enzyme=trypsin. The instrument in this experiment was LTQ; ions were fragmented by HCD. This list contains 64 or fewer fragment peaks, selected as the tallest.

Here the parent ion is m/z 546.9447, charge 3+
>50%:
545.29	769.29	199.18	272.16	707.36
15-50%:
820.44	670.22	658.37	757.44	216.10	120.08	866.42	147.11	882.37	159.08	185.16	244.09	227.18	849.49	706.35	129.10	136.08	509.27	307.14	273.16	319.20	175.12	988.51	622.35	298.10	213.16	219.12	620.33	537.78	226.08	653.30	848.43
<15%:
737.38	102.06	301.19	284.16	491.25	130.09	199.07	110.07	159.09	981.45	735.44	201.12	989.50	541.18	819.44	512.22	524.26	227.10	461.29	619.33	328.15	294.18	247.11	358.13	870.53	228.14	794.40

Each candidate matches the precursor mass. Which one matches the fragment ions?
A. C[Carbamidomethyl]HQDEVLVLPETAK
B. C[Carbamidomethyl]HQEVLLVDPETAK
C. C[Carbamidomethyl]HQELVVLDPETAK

Pick A, C[Carbamidomethyl]HQDEVLVLPETAK.

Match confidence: very high
Annotated peaks:
102.06: imm. E
110.07: imm. H
129.10: y1-H2O
130.09: y1-NH3
147.11: y1
201.12: y2-NH3
298.10: b2
301.19: y3-H2O
319.20: y3
328.15: int PET
541.18: b4
545.29: y5
658.37: y6
670.22: b5
757.44: y7
769.29: b6
870.53: y8
882.37: b7
Another precursor seems to contribute: TGLLSAGALC[Carbamidomethyl]K [z=2] - b2 159.08, b3 272.16, y2 307.14, y6 619.33, y7 706.35, y8 819.44